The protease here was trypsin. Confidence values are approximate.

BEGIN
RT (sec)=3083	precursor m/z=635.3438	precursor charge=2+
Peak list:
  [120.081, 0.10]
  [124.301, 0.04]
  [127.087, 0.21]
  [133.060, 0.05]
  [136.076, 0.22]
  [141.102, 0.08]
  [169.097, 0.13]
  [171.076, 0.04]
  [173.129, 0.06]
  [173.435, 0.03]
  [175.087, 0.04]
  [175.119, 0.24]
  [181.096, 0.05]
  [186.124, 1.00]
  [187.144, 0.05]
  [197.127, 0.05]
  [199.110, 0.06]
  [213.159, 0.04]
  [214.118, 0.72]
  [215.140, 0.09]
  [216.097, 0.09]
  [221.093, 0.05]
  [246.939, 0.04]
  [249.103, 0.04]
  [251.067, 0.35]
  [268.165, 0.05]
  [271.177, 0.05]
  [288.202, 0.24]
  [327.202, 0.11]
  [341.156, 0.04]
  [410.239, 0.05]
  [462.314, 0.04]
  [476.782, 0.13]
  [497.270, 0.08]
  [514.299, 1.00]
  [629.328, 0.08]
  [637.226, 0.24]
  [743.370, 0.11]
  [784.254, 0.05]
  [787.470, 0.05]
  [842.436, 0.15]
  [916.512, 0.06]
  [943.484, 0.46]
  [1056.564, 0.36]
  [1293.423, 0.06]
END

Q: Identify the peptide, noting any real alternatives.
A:
#1 NVITVNDPEIR [99%]

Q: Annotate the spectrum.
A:
175.119	y1
288.202	y2
514.299	y4
629.328	y5
743.370	y6
842.436	y7
943.484	y8
1056.564	y9
214.118	b2
327.202	b3
271.177	y2-NH3
497.270	y4-NH3
410.239	b4-H2O
186.124	a2
187.144	int IT-CO
197.127	int IT-H2O
213.159	int VI
215.140	int IT

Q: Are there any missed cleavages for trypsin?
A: Count: 0.

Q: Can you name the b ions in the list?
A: b2 and b3.

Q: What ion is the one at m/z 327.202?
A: Ion: b3. m/z: 327.202. Corresponds to the first 3 residues (NVI), charge 1+.

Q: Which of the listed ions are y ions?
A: y1, y2, y4, y5, y6, y7, y8 and y9.